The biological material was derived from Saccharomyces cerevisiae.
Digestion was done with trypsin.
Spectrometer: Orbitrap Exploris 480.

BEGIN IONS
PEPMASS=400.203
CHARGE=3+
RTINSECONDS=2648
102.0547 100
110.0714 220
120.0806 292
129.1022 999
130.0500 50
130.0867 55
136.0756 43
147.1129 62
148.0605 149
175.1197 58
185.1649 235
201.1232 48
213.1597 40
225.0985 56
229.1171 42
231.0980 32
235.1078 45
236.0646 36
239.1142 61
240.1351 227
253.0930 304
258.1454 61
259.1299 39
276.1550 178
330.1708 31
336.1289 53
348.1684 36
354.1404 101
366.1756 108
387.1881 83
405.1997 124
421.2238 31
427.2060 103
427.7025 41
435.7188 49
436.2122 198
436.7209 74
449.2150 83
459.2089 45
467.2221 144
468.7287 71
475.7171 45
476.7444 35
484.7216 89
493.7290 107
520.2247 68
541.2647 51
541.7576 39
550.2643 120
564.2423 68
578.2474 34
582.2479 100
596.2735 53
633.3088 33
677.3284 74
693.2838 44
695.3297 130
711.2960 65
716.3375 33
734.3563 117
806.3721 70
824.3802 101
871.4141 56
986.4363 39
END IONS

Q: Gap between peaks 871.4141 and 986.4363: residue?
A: With a residue mass of 115.0269, aspartate (D) matches the gap of 115.0222.

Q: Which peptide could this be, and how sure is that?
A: {"VIDHTLDEKE": "99%"}

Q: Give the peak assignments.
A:
102.0547  imm(E)
110.0714  imm(H)
130.0500  y1-H2O
148.0605  y1
185.1649  a2
213.1597  b2
258.1454  y2-H2O
259.1299  y2-NH3
276.1550  y2
336.1289  int DHT-H2O
354.1404  int DHT
366.1756  int IDH
387.1881  y3-H2O
405.1997  y3
427.2060  y7-H2O²⁺
427.7025  y7-NH3²⁺
436.2122  y7²⁺
459.2089  int TLDE
467.2221  int IDHT
484.7216  y8-H2O²⁺
493.7290  y8²⁺
520.2247  y4
541.2647  y9-H2O²⁺
541.7576  y9-NH3²⁺
550.2643  y9²⁺
633.3088  y5
734.3563  y6
871.4141  y7
986.4363  y8

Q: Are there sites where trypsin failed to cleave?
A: It contains 1, located after K9.

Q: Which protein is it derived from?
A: Succinate dehydrogenase [ubiquinone] flavoprotein subunit, mitochondrial (SDH1, Q00711), residues 620 to 629.

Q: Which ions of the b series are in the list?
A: b2.